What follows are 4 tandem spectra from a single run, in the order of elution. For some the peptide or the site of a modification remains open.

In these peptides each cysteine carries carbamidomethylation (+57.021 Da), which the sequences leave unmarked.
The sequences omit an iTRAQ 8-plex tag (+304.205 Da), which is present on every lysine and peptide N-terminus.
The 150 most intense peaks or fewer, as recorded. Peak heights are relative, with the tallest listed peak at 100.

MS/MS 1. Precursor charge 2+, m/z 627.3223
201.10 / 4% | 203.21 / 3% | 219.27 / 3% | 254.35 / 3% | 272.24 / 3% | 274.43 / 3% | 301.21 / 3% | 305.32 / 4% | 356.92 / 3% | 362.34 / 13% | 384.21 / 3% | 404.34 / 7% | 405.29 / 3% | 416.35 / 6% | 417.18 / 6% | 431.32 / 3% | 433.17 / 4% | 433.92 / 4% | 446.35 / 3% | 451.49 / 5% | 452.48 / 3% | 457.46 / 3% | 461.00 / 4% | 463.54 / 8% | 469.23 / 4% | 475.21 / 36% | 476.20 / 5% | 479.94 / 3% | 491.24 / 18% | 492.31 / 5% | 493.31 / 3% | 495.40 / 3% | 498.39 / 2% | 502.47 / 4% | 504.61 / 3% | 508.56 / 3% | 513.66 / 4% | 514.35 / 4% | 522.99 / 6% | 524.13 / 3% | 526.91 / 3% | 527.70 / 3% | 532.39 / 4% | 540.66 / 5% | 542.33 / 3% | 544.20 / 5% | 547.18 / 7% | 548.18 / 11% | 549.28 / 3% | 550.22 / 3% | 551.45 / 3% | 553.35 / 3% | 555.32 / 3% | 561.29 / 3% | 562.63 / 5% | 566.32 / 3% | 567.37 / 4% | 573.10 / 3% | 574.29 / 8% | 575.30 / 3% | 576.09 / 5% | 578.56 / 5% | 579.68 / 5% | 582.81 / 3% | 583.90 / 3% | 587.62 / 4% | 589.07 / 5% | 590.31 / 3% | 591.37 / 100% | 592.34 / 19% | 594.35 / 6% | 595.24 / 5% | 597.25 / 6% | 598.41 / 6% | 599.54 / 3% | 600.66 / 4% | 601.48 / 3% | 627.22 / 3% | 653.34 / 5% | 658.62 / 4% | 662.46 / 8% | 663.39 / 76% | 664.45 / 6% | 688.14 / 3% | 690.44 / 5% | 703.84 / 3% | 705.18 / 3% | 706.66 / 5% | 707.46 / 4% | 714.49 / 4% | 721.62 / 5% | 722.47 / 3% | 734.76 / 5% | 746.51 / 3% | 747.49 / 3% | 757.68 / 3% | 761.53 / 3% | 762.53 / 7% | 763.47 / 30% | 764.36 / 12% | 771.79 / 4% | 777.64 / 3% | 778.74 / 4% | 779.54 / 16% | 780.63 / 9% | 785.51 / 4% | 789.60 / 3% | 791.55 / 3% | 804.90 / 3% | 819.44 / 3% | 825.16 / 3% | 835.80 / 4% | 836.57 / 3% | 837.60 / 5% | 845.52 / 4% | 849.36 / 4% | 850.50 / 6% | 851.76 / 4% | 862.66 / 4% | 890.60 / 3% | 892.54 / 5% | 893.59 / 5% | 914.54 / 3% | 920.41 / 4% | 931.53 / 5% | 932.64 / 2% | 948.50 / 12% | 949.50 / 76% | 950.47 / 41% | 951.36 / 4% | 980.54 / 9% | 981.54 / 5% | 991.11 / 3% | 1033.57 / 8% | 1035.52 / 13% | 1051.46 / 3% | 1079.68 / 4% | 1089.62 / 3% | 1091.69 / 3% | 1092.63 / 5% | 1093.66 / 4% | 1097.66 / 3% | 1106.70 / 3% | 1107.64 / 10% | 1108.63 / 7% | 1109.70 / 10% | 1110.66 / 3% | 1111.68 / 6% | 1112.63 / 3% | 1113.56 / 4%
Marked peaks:
591.37: y4
763.47: y6
362.34: b1
491.24: b2
548.18: b3
663.39: b4
762.53: b5
980.54: b6
1079.68: b7
475.21: y3-NH3
574.29: y4-NH3
476.20: y3-NH3 M+1
549.28: b3 M+1
575.30: y4-NH3 M+1
592.34: y4 M+1
664.45: b4 M+1
764.36: y6 M+1
981.54: b6 M+1
Top hit: GEGDVW(diox)VR (0.85)
Stretches of unproven order: none

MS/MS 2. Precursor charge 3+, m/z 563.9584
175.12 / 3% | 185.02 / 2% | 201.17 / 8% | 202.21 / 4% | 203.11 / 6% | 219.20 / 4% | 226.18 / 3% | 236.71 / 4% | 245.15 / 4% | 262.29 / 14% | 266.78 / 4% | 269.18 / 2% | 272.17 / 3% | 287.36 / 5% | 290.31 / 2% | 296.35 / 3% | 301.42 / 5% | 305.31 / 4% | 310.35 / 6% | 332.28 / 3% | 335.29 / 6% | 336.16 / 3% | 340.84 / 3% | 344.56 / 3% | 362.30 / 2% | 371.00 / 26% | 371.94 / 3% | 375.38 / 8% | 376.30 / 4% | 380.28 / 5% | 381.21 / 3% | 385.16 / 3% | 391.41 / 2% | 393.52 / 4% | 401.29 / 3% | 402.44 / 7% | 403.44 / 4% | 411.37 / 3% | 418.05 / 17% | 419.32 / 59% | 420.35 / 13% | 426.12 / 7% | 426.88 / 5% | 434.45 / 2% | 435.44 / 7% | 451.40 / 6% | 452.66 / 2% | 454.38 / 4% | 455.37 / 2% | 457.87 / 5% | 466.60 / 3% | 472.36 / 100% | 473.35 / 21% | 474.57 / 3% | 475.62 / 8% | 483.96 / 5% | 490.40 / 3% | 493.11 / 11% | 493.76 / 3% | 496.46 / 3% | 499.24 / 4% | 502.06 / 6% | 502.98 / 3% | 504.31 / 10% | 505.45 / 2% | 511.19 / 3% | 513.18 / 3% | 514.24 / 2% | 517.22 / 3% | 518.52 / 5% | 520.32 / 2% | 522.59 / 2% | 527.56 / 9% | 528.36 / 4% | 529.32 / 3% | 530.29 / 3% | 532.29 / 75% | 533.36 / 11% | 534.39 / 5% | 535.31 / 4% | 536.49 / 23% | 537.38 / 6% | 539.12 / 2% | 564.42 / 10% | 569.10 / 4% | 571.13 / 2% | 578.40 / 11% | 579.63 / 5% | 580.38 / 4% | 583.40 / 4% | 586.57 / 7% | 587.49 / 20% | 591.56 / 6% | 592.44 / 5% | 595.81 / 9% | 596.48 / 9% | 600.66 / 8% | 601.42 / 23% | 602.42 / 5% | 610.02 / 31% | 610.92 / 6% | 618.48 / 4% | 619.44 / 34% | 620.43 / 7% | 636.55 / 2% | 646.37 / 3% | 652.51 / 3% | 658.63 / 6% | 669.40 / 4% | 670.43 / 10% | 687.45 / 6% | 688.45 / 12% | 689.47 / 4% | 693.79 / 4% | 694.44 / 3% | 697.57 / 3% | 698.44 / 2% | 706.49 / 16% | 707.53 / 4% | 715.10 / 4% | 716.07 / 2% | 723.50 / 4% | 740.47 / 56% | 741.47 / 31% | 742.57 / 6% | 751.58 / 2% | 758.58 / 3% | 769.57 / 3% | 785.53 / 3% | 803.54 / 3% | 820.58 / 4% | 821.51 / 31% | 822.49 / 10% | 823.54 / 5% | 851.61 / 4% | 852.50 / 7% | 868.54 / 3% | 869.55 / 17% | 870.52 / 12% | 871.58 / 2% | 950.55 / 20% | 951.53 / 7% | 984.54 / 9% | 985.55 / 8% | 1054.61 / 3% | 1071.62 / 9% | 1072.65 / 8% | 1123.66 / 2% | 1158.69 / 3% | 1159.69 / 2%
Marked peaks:
175.12: y1
262.29: y2
375.38: y3
472.36: y4
669.40: y6
740.47: y7
371.00: y7^2
869.55: y8
984.54: y9
493.11: y9^2
1071.62: y10
536.49: y10^2
1158.69: y11
419.32: b1
532.29: b2
619.44: b3
706.49: b4
821.51: b5
950.55: b6
610.02: b9^2
527.56: y10-H2O^2
601.42: b3-H2O
688.45: b4-H2O
420.35: b1 M+1
473.35: y4 M+1
533.36: b2 M+1
620.43: b3 M+1
707.53: b4 M+1
741.47: y7 M+1
822.49: b5 M+1
870.52: y8 M+1
951.53: b6 M+1
1159.69: y11 M+1
Top hit: NLSSDEAT(-h2o)NPISR (0.35)

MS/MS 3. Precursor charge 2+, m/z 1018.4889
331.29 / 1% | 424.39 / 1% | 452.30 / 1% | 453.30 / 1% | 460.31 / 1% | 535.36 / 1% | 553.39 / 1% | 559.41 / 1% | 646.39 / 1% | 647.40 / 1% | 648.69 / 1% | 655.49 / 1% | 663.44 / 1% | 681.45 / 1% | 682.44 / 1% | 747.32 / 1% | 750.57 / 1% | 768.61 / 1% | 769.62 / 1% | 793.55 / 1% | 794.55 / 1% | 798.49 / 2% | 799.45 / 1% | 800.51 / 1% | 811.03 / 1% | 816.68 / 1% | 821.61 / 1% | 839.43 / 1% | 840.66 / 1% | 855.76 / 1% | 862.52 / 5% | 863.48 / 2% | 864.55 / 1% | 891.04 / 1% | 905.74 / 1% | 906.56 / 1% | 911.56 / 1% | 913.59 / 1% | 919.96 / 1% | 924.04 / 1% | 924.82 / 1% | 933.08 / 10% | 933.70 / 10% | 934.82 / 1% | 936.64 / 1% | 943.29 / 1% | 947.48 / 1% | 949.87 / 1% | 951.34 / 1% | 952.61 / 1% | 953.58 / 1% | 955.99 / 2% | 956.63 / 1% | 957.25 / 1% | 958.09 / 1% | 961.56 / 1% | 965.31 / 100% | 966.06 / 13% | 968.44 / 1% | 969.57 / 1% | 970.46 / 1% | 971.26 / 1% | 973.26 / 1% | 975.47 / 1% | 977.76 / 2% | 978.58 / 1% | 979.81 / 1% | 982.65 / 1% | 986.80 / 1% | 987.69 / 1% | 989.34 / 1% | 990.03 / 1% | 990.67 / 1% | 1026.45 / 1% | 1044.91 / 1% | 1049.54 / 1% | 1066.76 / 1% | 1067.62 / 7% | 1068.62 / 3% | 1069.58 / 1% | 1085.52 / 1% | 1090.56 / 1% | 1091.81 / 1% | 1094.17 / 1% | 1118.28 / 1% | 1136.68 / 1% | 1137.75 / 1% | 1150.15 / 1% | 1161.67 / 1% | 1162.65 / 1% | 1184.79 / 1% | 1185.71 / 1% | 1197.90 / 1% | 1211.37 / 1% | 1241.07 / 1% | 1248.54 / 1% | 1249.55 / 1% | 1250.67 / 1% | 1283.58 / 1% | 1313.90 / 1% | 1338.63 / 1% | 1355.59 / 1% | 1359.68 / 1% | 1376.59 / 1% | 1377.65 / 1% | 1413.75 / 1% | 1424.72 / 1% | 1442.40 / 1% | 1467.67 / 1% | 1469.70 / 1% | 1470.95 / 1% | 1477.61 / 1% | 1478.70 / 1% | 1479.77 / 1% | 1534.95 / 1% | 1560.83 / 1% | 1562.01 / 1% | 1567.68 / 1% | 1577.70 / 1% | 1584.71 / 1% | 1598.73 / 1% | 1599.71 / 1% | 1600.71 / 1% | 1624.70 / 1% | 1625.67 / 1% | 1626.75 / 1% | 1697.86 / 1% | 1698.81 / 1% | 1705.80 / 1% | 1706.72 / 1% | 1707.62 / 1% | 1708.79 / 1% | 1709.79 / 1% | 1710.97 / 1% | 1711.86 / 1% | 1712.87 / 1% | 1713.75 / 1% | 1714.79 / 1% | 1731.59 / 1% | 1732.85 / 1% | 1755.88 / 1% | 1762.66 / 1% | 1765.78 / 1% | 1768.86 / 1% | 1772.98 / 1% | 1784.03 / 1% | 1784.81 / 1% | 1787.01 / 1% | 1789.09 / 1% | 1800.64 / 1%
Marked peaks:
1067.62: b7
1068.62: b7 M+1
Top hit: FTQSALDCM(diox)SVEVGR (0.35)

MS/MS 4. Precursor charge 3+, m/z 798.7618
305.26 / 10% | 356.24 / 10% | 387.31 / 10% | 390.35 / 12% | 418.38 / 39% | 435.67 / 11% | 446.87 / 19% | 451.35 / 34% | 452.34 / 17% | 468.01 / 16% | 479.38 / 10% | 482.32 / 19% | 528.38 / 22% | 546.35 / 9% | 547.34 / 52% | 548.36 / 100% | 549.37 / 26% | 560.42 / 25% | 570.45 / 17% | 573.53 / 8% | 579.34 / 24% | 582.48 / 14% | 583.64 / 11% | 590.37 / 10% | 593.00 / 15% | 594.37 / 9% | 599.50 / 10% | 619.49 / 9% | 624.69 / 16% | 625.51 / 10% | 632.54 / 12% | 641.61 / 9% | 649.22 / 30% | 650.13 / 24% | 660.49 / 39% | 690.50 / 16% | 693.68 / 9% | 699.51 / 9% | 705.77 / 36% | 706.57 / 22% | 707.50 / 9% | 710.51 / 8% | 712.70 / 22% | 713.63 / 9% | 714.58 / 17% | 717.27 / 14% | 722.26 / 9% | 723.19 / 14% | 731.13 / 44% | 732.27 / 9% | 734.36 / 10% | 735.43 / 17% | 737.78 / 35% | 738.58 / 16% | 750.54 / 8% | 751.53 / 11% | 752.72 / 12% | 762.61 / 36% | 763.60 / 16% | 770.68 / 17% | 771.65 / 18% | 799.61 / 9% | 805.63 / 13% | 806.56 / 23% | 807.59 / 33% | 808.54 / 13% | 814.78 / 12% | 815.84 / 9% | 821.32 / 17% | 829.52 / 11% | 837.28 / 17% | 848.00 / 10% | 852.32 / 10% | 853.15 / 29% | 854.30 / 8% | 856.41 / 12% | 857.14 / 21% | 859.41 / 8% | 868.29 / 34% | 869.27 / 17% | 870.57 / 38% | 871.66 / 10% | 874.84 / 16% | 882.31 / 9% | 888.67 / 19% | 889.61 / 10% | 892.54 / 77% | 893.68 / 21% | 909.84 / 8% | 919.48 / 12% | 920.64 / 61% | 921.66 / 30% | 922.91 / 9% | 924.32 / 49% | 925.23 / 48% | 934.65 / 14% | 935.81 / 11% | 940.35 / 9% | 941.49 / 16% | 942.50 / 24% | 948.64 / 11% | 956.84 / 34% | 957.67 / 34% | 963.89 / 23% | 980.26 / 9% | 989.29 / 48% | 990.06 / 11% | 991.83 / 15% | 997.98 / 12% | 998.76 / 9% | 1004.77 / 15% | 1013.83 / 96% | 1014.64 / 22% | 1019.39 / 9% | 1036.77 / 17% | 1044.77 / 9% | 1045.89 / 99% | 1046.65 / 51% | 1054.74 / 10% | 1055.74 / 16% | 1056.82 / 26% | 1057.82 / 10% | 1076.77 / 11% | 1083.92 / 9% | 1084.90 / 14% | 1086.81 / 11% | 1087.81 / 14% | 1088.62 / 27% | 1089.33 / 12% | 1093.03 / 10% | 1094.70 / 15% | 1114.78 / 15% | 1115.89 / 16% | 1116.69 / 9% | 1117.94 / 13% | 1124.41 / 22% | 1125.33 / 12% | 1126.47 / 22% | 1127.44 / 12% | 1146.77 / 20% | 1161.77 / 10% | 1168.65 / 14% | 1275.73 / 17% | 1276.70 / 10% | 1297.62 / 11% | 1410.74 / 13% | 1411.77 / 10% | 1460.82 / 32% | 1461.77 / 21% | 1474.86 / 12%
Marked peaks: none
Top hit: none found

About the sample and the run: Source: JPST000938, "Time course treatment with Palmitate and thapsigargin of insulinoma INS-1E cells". The sample was obtained from Rattus rattus. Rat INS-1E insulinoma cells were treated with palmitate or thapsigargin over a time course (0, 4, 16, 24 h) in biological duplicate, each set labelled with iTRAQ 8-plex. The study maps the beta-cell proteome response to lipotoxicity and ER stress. Sample details: material: INS-1E insulinoma cells; strain: INS-1E. Protease for the digest: trypsin. Mass spectrometer LTQ Orbitrap Velos, fragmentation CID. Fragment masses are of low resolution, good to about 0.5 m/z.